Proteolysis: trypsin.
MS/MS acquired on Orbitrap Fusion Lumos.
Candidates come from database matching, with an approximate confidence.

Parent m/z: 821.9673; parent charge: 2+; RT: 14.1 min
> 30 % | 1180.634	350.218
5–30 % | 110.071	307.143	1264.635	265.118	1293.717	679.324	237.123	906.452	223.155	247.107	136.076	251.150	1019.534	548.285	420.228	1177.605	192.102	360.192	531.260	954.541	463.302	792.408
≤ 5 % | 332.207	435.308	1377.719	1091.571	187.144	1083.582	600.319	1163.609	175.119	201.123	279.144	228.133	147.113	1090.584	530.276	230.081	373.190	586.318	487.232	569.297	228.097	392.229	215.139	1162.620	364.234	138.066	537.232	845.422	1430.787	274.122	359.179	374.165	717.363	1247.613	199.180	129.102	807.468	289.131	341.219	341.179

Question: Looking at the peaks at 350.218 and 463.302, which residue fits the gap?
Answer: A gap of 113.084 fits leucine or isoleucine (L/I), residue mass 113.084.

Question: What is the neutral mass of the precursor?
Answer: 1641.920 Da; that is (m/z − 1.00728) times 2.

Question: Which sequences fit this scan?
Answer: VLHIPEFYVGSILR 0.99

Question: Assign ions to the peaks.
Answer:
mz,ion
110.071,imm. H
136.076,imm. Y
175.119,y1
201.123,int SI
223.155,int LH-28
251.150,int LH
332.207,b3-18
350.218,b3
364.234,int LHI
435.308,a4
463.302,b4
537.232,int PEFY
807.468,y7
954.541,y8
1083.582,y9
1162.620,y10-18
1163.609,y10-17
1180.634,y10
1293.717,y11
1430.787,y12

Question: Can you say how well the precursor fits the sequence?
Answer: The computed m/z is 821.9694; the error is therefore -2.6 ppm.

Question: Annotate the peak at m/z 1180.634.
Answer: For m/z 1180.634, the assignment is y10: the last 10 residues (PEFYVGSILR), charge 1+.